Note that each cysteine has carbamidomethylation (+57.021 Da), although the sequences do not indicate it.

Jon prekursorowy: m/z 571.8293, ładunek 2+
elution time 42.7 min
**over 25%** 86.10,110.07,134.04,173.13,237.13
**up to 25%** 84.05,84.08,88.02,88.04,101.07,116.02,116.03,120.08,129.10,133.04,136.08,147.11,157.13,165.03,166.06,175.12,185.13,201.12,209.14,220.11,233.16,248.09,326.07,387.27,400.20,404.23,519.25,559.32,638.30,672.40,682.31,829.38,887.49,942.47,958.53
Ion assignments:
84.05: imm(Q-NH3)
86.10: imm(L/I)
88.04: imm(D)
101.07: imm(Q)
157.13: a2+
175.12: y1+
185.13: b2+
387.27: y3+
559.32: y5+
672.40: y6+
887.49: y8+
958.53: y9+
Potential peptides:
* IAASQLGDVLR, 0.99
PTMs: none
Chemical formula: C49H87N15O16
Error: -1.3 ppm
Share of listed intensity explained: 33%
Bonds covered: 6 of 10
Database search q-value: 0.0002

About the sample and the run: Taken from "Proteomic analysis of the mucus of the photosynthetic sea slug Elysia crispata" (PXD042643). Sample: Elysia crispata. Mucus extracted in Tris/urea/SDS buffer, reduced, alkylated, acetone-precipitated; SDS-PAGE, in-gel trypsin digestion; nanoLC (EASY-Spray C18, 120 min gradient) on Q Exactive Orbitrap MS/MS. Conditions of this sample: material: mucus; time: adult. Proteins were digested with trypsin. Tandem mass spectra were obtained on Q Exactive by means of HCD fragmentation.